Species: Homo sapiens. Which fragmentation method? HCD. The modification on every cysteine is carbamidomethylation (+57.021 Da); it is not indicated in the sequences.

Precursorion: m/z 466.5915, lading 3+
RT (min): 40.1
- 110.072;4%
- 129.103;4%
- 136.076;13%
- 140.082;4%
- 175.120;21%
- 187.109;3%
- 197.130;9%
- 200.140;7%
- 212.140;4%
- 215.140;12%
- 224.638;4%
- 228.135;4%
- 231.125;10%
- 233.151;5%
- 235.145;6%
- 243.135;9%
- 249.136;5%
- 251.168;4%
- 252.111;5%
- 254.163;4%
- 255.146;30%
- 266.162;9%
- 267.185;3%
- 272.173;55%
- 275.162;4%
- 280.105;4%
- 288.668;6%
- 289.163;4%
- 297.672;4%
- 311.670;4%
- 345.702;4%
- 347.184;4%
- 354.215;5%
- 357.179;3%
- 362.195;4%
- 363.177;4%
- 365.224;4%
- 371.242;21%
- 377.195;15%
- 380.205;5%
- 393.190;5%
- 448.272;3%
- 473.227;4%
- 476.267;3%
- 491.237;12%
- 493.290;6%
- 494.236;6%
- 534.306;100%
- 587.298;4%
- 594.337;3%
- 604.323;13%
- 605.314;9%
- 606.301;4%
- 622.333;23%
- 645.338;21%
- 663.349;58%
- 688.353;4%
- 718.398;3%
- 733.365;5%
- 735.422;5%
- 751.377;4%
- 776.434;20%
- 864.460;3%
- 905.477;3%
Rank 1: KHNIEIEYVPR
Probability correct: 0.99
PTMs: none
Theoretical neutral mass: 1396.7463 Da
Precursor mass error: +4.6 ppm
Intensity explained: 77%
Bond coverage: 9 of 10
Stretches of unproven order: K1-H2
Fragment matches: 110.072 [immonium H]; 136.076 [immonium Y]; 175.120 [y1]; 197.130 [int(VP)]; 200.140 [int(NI-28)]; 215.140 [int(IE-28)]; 228.135 [int(NI)]; 243.135 [int(IE)]; 249.136 [b2-17]; 252.111 [int(HN)]; 254.163 [y2-18]; 255.146 [y2-17]; 266.162 [b2]; 272.173 [y2]; 311.670 [b5^2+]; 354.215 [y3-17]; 357.179 [int(NIE)]; 362.195 [b3-18]; 363.177 [b3-17]; 371.242 [y3]; 380.205 [b3]; 476.267 [b4-17]; 493.290 [b4]; 494.236 [int(HNIE)]; 534.306 [y4]; 594.337 [a5]; 604.323 [b5-18]; 622.333 [b5]; 645.338 [y5-18]; 663.349 [y5]; 718.398 [b6-17]; 735.422 [b6]; 776.434 [y6]; 864.460 [b7]; 905.477 [y7]